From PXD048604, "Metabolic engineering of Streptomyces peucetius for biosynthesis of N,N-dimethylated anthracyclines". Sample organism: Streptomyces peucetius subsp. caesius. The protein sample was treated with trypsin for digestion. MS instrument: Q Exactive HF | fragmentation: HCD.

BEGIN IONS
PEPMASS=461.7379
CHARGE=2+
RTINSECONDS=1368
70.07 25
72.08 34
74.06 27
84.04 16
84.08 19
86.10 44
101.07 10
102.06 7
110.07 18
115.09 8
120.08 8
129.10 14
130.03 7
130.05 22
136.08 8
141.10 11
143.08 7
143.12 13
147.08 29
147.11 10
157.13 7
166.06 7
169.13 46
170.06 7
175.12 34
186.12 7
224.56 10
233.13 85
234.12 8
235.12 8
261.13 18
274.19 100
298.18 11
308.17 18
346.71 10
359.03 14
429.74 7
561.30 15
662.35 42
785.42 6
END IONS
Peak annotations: imm(V) at 72.08, imm(T) at 74.06, imm(L/I) at 86.10, y1 at 175.12, a2 at 233.13, b2 at 261.13, y2 at 274.19, parent-CH4SO++ at 429.74, y5 at 561.30, y6 at 662.35
Potential peptides:
#1 M(ox)ITTADVR 0.99
Monoisotopic mass: 921.4590 Da; Matched intensity: 51%; Precursor neutral mass: 921.461 Da